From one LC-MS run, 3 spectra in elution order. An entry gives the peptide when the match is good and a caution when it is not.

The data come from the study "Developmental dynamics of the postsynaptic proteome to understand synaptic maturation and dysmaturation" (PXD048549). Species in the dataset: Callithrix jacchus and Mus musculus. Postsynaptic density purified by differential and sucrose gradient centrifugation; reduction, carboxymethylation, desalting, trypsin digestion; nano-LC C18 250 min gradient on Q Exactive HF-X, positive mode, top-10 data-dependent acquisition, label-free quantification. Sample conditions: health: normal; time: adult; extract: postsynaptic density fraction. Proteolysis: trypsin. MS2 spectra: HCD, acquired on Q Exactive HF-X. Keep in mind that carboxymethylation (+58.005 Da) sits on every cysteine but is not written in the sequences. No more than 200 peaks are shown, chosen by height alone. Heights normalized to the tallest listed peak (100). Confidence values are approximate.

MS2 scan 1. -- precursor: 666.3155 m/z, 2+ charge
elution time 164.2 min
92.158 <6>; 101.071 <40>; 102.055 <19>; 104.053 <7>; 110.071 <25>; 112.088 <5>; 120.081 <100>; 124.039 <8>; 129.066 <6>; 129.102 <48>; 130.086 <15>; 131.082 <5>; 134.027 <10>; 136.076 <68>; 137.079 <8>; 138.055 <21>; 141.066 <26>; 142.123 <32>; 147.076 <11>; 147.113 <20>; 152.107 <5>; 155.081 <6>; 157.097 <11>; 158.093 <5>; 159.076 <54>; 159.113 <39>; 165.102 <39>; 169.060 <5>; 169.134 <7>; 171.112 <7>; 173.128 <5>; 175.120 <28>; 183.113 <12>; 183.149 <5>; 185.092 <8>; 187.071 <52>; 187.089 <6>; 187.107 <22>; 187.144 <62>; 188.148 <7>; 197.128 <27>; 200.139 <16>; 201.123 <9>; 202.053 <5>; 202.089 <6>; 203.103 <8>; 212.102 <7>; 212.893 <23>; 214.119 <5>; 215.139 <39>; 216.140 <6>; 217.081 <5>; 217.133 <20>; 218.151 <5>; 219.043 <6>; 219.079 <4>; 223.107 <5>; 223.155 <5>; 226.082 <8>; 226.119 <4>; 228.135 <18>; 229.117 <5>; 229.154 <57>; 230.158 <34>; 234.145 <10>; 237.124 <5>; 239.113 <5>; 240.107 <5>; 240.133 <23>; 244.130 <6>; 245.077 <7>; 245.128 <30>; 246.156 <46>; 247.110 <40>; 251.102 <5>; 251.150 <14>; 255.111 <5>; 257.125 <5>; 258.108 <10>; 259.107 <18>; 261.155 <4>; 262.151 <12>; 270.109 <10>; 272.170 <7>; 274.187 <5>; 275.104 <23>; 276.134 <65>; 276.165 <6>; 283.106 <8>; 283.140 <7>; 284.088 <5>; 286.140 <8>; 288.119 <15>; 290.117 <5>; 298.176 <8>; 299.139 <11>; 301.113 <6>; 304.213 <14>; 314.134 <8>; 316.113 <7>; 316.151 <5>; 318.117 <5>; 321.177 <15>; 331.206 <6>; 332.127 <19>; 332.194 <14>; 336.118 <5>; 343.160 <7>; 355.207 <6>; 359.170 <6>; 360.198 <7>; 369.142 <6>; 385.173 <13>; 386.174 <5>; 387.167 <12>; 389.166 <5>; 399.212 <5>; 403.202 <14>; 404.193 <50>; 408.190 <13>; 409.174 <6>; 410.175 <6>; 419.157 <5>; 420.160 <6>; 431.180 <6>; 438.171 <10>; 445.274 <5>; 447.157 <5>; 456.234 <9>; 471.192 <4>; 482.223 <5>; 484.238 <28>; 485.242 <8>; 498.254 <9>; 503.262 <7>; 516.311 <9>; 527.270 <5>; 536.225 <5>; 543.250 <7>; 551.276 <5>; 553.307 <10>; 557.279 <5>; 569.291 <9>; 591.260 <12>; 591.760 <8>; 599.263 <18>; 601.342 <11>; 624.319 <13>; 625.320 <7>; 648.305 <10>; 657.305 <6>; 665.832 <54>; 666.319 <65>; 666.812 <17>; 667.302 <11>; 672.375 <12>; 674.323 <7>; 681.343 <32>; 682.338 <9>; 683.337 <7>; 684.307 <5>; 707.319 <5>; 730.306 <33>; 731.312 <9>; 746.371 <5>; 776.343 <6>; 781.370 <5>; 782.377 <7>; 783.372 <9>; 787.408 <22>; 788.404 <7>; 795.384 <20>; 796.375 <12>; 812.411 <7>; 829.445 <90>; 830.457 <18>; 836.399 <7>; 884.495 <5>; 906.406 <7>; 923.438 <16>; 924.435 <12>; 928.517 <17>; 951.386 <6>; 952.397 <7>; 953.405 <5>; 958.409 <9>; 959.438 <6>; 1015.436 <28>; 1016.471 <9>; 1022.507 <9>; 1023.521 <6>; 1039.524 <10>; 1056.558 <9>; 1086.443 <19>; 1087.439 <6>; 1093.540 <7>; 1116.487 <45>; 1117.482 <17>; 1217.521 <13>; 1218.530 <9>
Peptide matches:
  ITTGEVMDYSSK via the M+1 peak (prob. 0.99)
Annotation: y1 (147.113), y2 (234.145), y3 (321.177), y4 (484.238), y5 (599.263), y6 (730.306), y8 (958.409), y9 (1015.436), y10 (1116.487), y11 (1217.521), b2 (215.139), y1-H2O (129.102), y1-NH3 (130.086), y8-NH3++ (471.192), b2-H2O (197.128), b3-H2O (298.176), a2 (187.144), precursor-NH3++ (657.305), internal TGE-H2O (270.109), internal GEV (286.140), internal TGE (288.119), internal TTGE (389.166), Imm-E (102.055), Imm-M (104.053), Imm-Y (136.076), Imm-Y isotope (137.079), a2 isotope (188.148), b2 isotope (216.140), y4 isotope (485.242), y6 isotope (731.312), y10 isotope (1117.482), y11 isotope (1218.530)

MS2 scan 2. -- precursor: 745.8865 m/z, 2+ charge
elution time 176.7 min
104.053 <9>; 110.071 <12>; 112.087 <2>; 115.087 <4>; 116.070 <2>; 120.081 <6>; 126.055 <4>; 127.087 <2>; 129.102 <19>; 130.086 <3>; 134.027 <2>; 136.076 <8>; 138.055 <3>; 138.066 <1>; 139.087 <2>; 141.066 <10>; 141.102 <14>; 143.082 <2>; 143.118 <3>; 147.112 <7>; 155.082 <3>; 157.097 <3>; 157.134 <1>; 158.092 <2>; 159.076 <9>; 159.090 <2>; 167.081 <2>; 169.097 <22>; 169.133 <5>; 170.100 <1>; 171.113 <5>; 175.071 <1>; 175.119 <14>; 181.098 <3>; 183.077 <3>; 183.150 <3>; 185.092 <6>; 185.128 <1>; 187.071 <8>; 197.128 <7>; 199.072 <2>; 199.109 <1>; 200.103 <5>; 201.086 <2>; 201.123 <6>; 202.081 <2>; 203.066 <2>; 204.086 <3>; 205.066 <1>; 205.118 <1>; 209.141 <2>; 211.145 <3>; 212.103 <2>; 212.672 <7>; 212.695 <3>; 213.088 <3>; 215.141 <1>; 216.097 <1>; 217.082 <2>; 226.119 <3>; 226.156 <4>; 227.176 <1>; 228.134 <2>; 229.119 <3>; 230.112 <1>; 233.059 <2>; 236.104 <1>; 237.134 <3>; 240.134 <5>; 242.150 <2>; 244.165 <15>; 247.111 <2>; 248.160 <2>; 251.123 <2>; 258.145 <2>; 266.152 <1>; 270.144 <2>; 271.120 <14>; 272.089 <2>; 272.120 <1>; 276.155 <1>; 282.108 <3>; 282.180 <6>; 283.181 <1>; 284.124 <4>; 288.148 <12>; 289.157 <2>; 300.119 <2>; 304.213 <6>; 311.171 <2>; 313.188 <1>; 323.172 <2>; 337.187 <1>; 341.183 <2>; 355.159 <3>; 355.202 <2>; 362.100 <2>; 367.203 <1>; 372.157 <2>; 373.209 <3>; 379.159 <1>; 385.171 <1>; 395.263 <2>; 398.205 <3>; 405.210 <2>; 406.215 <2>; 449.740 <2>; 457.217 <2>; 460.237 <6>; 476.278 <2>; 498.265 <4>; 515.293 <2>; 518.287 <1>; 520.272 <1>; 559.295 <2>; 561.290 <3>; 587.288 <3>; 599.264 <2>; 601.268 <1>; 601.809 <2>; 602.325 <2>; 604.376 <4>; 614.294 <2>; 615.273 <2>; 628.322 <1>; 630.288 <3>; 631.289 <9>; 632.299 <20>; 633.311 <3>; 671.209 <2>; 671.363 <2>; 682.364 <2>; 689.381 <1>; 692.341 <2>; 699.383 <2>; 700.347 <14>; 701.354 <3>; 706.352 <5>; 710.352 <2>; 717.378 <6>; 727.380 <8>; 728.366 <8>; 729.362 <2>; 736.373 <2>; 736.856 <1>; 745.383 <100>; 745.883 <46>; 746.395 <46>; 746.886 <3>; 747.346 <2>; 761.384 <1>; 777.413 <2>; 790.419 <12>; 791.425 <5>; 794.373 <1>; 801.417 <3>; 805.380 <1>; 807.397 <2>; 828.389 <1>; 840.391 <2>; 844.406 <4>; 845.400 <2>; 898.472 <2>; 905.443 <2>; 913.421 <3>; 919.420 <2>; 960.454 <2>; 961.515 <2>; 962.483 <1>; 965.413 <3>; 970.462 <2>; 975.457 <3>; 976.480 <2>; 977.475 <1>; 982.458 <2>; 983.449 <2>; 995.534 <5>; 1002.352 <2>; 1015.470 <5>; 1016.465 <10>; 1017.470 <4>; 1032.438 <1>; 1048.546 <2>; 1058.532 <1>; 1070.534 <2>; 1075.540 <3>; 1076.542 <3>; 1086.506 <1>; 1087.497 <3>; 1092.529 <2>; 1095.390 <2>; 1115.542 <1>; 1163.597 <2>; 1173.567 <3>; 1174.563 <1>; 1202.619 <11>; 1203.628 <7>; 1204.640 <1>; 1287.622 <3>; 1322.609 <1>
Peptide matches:
  MRPSLDAGFPTAAR via the M+1 peak (prob. 0.80)
  other (prob. 0.20)
Annotation: y1 (175.119), y5 (515.293), y8 (790.419), y9 (905.443), y12 (1202.619), y12++ (601.809), b2 (288.148), b6 (700.347), b9 (975.457), b11 (1173.567), b11++ (587.288), y1-NH3 (158.092), y5-NH3 (498.265), b2-NH3 (271.120), b12-NH3++ (614.294), precursor-H2O++ (736.373), precursor++ (745.383), internal PTA (270.144), internal PTAA (341.183), Imm-M (104.053), Imm-R-NH3 (112.087), Imm-F (120.081), b6 isotope (701.354), precursor++ isotope (745.883), y8 isotope (791.425), b11 isotope (1174.563), y12 isotope (1203.628), y12 2nd isotope (1204.640)

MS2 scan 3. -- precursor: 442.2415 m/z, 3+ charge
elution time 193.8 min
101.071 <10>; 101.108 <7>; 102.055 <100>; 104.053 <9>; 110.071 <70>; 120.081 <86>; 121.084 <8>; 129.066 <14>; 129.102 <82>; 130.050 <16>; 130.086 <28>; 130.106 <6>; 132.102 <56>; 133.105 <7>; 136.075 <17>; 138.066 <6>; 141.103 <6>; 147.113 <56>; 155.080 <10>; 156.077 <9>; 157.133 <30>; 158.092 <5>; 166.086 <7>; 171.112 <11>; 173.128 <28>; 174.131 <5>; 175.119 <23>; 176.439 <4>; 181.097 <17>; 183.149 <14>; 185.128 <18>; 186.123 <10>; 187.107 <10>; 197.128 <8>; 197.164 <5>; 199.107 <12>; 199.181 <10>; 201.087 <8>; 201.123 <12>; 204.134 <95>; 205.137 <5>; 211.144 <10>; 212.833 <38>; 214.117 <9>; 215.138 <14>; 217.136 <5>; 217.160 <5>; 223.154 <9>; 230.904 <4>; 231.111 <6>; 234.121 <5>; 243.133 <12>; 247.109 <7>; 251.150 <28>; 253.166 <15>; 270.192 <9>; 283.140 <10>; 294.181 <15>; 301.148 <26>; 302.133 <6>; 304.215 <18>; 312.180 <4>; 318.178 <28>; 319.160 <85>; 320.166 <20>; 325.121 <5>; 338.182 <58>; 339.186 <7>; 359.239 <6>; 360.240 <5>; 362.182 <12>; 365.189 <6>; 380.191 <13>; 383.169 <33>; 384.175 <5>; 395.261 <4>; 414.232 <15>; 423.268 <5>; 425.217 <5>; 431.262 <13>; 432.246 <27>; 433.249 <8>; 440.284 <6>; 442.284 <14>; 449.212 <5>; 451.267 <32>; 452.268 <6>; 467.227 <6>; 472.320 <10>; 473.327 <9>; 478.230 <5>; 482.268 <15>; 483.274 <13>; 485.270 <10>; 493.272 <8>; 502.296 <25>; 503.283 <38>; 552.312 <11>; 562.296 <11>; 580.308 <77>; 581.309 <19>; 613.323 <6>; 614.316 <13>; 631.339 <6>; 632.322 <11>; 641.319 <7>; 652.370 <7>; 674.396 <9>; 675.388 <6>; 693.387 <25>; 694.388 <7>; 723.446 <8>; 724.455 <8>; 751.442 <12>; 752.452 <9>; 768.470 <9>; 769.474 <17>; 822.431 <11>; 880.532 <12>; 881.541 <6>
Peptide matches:
  SLHLELEALN[Deamidated]GK (prob. 0.98)
Annotation: y1 (147.113), y2 (204.134), y3 (319.160), y4 (432.246), y5 (503.283), y6 (632.322), b2 (201.123), b3 (338.182), b4 (451.267), b5 (580.308), b6 (693.387), b7 (822.431), y1-H2O (129.102), y1-NH3 (130.086), y2-H2O (186.123), y2-NH3 (187.107), y3-H2O (301.148), y3-NH3 (302.133), y4-H2O (414.232), y6-H2O (614.316), y9-H2O++ (485.270), b5-H2O (562.296), b6-H2O (675.388), a2 (173.128), a4 (423.268), a5 (552.312), internal HLE-H2O (362.182), internal HLE (380.191), internal LHLE (493.272), Imm-K (101.108), Imm-E (102.055), Imm-H (110.071), y1-H2O isotope (130.106), a2 isotope (174.131), y2 isotope (205.137), y3 isotope (320.166), b3 isotope (339.186), y4 isotope (433.249), b4 isotope (452.268), b5 isotope (581.309), b6 isotope (694.388)